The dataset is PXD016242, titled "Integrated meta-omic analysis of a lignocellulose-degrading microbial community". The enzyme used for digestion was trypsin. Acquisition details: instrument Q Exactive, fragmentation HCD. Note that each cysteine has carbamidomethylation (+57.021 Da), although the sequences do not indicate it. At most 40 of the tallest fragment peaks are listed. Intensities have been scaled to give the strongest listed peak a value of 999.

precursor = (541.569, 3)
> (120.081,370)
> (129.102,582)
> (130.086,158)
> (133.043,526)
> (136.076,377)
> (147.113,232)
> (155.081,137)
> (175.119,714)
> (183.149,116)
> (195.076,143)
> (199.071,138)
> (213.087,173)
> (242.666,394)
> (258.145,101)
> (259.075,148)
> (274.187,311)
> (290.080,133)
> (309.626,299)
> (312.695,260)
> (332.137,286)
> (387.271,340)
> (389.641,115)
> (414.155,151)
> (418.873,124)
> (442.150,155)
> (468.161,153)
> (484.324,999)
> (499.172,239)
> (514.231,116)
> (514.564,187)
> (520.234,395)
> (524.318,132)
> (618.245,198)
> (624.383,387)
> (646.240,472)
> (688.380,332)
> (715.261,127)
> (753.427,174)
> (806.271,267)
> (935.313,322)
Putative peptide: SGCHGFCEM(+15.99)GPLVR
Estimated probability: 0.99
Competing matches: n/a
Mods: oxidation on M9; Monoisotopic mass: 1621.6800 Da; Explained intensity: 66%; Cleavages seen: 9 of 13; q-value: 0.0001; Observed mass: 1621.685 Da
Interpreted peaks: 120.081 -> imm(F), 133.043 -> imm(C(cam)), 155.081 -> internal GP, 175.119 -> y1, 242.666 -> y4(2+), 274.187 -> y2, 290.080 -> internal CE, 387.271 -> y3, 414.155 -> a4, 442.150 -> b4, 468.161 -> b8(2+), 484.324 -> y4, 499.172 -> b5, 520.234 -> p-CH4SO(3+), 524.318 -> y5-NH3, 618.245 -> a6, 624.383 -> y6-CH4SO, 646.240 -> b6, 688.380 -> y6, 753.427 -> y7-CH4SO, 806.271 -> b7, 935.313 -> b8